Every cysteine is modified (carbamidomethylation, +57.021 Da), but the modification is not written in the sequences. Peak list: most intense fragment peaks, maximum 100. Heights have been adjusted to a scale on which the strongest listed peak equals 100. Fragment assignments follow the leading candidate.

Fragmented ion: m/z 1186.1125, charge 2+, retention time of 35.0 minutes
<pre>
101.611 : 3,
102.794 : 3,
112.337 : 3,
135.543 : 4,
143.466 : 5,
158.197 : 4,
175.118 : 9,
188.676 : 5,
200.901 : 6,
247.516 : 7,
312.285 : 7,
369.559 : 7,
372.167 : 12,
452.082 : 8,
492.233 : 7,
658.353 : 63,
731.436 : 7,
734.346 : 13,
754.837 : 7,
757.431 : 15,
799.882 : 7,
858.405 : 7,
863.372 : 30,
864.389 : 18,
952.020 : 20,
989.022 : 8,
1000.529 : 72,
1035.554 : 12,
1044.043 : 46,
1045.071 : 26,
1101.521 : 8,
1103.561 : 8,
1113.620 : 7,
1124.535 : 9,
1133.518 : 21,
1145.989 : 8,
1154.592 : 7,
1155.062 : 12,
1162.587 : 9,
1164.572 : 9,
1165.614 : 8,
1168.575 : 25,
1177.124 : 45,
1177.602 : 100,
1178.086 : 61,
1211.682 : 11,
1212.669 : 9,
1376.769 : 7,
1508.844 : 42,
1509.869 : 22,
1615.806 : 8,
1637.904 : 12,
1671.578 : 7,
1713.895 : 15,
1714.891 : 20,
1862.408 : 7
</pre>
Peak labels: 175.118 is y1 +R; 658.353 is y6; 757.431 is y7 +V; 1211.682 is y11; 1508.844 is y14 +PTV; 1637.904 is y15 +E; 952.020 is y17 2+ +HQ; 1000.529 is y18 2+ +P; 1044.043 is y19 2+ +S; 372.167 is b3 +FHS; 734.346 is b6 +PHQ; 863.372 is b7 +E; 1713.895 is b15; 1035.554 is y19-NH3 2+; 1103.561 is y20-H2O 2+; 1177.124 is parent-H2O 2+; 1177.602 is parent-NH3 2+; 1714.891 is b15 13C
Possible sequences:
#1 FHSPHQEPTVVNQIVPLSGER	90%
Modified residues: none; Calculated monoisotopic mass: 2370.2080 Da; Precursor mass error: +1.0 ppm; Bonds covered: 9 of 20; Measured neutral mass: 2370.210 Da

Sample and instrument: Experimental condition: run type: standard. Precursors were fragmented using HCD. The peptides are synthetic standards.